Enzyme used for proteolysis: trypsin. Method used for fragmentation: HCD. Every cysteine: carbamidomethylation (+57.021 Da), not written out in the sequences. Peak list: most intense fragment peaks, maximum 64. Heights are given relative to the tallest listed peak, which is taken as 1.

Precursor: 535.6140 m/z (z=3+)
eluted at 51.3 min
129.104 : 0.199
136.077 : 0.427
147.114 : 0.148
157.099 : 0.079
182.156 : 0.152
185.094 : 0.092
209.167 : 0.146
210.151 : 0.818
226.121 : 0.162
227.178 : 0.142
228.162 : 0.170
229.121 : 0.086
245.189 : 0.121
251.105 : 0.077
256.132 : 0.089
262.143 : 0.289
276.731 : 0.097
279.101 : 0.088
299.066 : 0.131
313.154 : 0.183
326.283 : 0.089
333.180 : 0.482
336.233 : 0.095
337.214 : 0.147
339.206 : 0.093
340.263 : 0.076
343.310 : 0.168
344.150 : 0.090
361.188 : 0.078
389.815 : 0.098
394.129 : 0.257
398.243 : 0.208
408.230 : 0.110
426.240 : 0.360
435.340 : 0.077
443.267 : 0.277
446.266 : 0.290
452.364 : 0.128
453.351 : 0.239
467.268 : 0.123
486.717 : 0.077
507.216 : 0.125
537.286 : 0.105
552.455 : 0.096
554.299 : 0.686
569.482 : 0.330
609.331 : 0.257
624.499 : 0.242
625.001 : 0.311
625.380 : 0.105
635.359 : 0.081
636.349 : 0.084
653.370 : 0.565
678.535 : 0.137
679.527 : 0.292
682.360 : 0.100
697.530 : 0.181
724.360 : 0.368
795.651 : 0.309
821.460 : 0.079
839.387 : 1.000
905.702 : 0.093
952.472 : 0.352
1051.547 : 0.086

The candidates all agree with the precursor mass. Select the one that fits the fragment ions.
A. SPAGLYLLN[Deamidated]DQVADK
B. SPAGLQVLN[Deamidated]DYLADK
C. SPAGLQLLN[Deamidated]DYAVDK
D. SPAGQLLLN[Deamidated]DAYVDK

Choice B, SPAGLQVLN[Deamidated]DYLADK.

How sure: confident
Marked peaks: y1-H2O 129.104; immonium Y 136.077; y1 147.114; a2 157.099; b2 185.094; PAG internal 226.121; LN[Deamidated] internal 229.121; DY-CO internal 251.105; b3 256.132; y2 262.143; DY internal 279.101; b4 313.154; y3 333.180; PAGL internal 339.206; LN[Deamidated]D internal 344.150; N[Deamidated]DY internal 394.129; a5 398.243; b5-H2O 408.230; b5 426.240; y4 446.266; PAGLQ internal 467.268; LN[Deamidated]DY internal 507.216; b6 554.299; y5 609.331; b7-H2O 635.359; b7-NH3 636.349; b7 653.370; y6 724.360; y7 839.387; y8 952.472; y9 1051.547